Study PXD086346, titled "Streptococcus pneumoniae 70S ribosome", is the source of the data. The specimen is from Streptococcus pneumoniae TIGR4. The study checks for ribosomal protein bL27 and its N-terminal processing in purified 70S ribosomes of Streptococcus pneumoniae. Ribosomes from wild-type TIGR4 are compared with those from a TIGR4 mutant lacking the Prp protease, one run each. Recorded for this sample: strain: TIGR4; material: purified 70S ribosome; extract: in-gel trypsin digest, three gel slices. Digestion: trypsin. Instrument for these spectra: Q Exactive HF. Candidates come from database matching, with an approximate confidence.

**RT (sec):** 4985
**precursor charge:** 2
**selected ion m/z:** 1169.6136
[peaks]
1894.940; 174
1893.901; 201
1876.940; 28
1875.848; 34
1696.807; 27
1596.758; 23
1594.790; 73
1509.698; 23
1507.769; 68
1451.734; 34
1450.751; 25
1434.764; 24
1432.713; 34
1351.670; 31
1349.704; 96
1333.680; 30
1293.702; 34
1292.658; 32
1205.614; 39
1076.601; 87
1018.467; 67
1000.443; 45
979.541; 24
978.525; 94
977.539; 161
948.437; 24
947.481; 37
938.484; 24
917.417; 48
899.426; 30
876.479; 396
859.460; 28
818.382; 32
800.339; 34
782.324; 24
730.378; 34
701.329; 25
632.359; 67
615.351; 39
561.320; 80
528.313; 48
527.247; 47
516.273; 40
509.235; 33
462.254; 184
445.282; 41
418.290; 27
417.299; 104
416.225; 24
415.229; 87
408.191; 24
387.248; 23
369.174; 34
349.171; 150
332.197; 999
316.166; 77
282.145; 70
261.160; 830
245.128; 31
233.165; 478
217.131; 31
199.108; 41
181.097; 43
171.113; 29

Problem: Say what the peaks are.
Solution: 349.171 (y3); 462.254 (y4); 561.320 (y5); 632.359 (y6); 876.479 (y8); 977.539 (y9); 1076.601 (y10); 1292.658 (y12); 1349.704 (y13); 1450.751 (y14); 1507.769 (y15); 1594.790 (y16); 947.481 (y19^2); 261.160 (b2); 332.197 (b3); 445.282 (b4); 1876.940 (b19); 859.460 (y8-NH3); 1432.713 (y14-H2O); 938.484 (y19-H2O^2); 233.165 (a2); 171.113 (int. AV); 181.097 (int. PT-H2O); 199.108 (int. PT); 217.131 (int. PF-CO); 245.128 (int. PF); 316.166 (int. PFA); 615.351 (int. PFAVIS)

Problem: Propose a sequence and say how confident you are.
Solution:
#1 FIAIPTTSGTGSEVTPFAVISDK, 99%

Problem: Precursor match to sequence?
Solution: The calculated m/z is 1169.6125, so the error is +1.0 ppm.

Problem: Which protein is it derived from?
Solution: Aldehyde-alcohol dehydrogenase (adhE, A0A0H2URT2), residues 607 to 629.

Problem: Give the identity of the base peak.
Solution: m/z 332.197 is assigned as b3, that is, the first 3 residues (FIA), charge 1+.

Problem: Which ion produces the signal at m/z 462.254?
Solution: It is y4 at m/z 462.254: the last 4 residues (ISDK), charge 1+.